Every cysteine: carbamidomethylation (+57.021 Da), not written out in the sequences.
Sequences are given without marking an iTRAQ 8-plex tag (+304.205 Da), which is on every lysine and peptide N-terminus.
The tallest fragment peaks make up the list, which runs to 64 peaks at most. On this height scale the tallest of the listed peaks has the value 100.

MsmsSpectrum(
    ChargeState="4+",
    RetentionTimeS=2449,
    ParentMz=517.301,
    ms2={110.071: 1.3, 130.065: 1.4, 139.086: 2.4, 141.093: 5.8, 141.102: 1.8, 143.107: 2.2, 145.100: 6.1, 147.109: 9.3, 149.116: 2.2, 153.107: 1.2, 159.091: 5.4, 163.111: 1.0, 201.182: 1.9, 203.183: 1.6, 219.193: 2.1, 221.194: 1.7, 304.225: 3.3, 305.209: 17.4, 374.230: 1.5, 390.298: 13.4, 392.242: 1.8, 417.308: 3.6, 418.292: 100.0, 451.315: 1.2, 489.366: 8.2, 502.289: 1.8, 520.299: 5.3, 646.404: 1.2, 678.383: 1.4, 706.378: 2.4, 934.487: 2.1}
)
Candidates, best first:
1. LLDELSPHTAPHK, 0.90
Modifications: only the fixed ones | Elemental formula: C79[13C]14H152N24[15N]2O26 | Calculated monoisotopic mass: 2065.1781 Da | Share of listed intensity explained: 55% | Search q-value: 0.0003 | Precursor neutral mass: 2065.175 Da | Stretches of unproven order: L2-D3, E4-H12
Ions assigned: 418.292: b(1); 390.298: a(1); 110.071: imm(H); 646.404: b(3); 451.315: y(1)

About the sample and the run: The material is from Capra hircus. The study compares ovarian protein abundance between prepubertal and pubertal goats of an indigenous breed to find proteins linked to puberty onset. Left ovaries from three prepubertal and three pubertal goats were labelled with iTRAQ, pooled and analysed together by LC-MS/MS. Digestion protease: trypsin. Spectrometer: Q Exactive HF.